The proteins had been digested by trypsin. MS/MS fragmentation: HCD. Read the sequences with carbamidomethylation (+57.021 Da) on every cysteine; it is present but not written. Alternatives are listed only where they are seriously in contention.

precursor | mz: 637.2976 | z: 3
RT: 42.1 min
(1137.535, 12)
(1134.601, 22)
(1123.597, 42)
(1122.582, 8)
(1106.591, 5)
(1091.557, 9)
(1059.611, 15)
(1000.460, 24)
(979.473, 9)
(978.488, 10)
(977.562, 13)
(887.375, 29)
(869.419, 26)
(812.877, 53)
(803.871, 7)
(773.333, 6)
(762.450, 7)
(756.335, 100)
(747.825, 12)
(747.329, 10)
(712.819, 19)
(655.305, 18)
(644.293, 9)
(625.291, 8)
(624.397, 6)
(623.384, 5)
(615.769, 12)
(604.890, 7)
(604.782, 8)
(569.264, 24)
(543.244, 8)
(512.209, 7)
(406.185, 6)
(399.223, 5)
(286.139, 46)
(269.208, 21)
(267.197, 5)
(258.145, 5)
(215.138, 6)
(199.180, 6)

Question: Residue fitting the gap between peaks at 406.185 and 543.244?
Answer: Gap of 137.059 observed, consistent with residue mass 137.059 for histidine (H).

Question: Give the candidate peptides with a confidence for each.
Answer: [Carbamyl]-ELLSDTAHLNETHCAR
Conf.: 99%

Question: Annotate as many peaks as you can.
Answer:
* 258.145 = a2
* 286.139 = b2
* 399.223 = b3
* 406.185 = y3
* 543.244 = y4
* 569.264 = y9(2+)
* 604.782 = y10(2+)
* 625.291 = b11-NH3(2+)
* 644.293 = y5
* 655.305 = y11(2+)
* 712.819 = y12(2+)
* 747.329 = y13-H2O(2+)
* 747.825 = y13-NH3(2+)
* 756.335 = y13(2+)
* 773.333 = y6
* 803.871 = y14-H2O(2+)
* 812.877 = y14(2+)
* 869.419 = y15(2+)
* 887.375 = y7
* 1000.460 = y8

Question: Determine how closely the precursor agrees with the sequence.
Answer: The m/z calculates to 637.2989, so the error is -2.0 ppm.